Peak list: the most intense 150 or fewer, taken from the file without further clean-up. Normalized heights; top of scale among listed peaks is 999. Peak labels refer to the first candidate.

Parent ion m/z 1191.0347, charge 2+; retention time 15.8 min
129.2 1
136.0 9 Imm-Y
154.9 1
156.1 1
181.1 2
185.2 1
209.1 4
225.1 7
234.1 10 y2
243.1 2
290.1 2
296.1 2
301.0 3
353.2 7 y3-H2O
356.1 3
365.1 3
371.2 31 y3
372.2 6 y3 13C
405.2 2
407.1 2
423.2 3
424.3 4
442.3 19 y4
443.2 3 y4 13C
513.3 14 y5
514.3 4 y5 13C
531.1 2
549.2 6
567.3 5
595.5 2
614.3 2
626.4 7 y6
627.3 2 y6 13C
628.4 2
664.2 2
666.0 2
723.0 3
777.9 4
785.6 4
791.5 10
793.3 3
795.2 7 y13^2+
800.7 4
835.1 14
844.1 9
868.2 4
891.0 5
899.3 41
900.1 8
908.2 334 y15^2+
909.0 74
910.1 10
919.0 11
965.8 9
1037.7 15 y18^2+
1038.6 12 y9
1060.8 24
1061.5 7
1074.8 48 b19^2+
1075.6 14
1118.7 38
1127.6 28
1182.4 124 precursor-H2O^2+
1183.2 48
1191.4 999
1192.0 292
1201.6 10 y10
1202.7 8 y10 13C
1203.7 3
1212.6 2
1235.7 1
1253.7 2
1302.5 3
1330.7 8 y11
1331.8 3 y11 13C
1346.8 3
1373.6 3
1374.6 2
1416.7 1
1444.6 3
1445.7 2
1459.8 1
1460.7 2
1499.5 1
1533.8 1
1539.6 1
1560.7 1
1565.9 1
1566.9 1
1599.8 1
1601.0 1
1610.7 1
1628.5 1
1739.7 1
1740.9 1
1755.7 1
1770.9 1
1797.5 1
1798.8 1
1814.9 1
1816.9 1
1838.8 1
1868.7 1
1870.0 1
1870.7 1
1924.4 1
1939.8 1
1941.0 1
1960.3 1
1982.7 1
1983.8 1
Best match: GSYGSDPEEEEYRQQLAAHSK (0.99)
Modifications: none; Molecular formula: C100H149N29O39; Calculated mass: 2380.0567 Da; Error: -0.8 ppm; Backbone bonds with an ion: 11 of 20; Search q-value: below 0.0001; Protein match: Tight junction protein 2 (Tjp2, Q9Z0U1); Residues: 1132-1152; Species: Mus musculus

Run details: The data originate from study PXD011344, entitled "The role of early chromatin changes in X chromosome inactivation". Material from Mus musculus was analysed. Sample conditions: strain: TX1072 female embryonic stem cell line or derived clone; material: embryonic stem cell nuclear extract; extract: anti-FLAG immunoprecipitation, on-bead digest. Proteolytic enzyme: trypsin. Instrument = Orbitrap Fusion; fragmentation = HCD. The fragment scans are low resolution (about ±0.5 m/z).